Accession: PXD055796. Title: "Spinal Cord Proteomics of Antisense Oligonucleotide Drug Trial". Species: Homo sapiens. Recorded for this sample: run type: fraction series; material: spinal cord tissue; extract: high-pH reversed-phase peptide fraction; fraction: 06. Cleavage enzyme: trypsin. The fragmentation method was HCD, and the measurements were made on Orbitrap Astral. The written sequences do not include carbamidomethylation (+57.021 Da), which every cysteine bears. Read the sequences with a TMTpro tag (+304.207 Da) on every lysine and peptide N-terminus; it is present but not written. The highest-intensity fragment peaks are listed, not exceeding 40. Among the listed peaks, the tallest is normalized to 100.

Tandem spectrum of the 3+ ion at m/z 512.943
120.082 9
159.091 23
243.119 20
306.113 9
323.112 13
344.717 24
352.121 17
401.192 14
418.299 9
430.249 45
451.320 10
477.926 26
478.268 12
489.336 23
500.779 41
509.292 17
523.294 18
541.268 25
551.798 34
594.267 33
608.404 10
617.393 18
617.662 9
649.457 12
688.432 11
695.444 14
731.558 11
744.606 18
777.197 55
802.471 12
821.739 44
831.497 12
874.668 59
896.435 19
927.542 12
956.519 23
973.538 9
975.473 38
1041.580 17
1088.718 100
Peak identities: 418.299 = b1, 489.336 = b2, 617.393 = b3, 688.432 = b4, 802.471 = b5, 159.091 = immonium W
Call: LAQANGWGVMVS (prob. 85%)
PTMs: only the fixed ones; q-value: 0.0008; Protein's organism: Homo sapiens; Termini: one end was not made by the enzyme; Residues whose order the peaks leave open: G6-S12